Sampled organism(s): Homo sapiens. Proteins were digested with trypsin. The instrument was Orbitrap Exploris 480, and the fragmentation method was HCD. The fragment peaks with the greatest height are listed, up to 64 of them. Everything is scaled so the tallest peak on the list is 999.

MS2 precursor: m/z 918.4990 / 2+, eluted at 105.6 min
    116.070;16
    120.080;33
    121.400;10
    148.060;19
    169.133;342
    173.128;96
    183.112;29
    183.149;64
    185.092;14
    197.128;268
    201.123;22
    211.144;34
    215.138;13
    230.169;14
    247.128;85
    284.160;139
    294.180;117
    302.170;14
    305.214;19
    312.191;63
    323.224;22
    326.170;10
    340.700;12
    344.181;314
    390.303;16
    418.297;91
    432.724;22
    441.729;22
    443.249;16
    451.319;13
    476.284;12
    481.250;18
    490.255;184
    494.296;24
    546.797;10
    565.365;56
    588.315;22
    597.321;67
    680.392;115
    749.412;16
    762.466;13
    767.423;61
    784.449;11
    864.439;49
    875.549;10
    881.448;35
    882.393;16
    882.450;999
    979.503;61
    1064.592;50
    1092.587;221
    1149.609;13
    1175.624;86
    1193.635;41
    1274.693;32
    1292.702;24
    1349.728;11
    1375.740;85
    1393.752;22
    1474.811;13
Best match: [TMTpro]-LFDSDPITVTVPVE - very strong, 99%
PTMs: a TMTpro tag on the N-terminus | Monoisotopic mass: 1834.9889 Da | Precursor error: -3.0 ppm | Cleavages seen: 13 of 13 | From protein: Clusterin (CLU, P10909) | Taxon: Homo sapiens
Fragment assignments: y1 at 148.060, y2 at 247.128, y3 at 344.181, y4 at 443.249, b1 at 418.297, b2 at 565.365, b3 at 680.392, b4 at 767.423, b5 at 882.450, b6 at 979.503, b7 at 1092.587, b8 at 1193.635, b9 at 1292.702, b10 at 1393.752, y3-H2O at 326.170, b4-H2O at 749.412, b5-H2O at 864.439, b8-H2O at 1175.624, b9-H2O at 1274.693, b10-H2O at 1375.740, b11-H2O at 1474.811, a1 at 390.303, a7 at 1064.592, int(VP-CO) at 169.133, int(TV-CO) at 173.128, int(TV-H2O) at 183.112, int(PI-CO) at 183.149, int(VP) at 197.128, int(TV) at 201.123, int(PI) at 211.144, int(IT) at 215.138, int(TVT-H2O) at 284.160, int(PIT-H2O) at 294.180, int(TVT) at 302.170, int(PIT) at 312.191, imm(F) at 120.080, whole tag at 305.214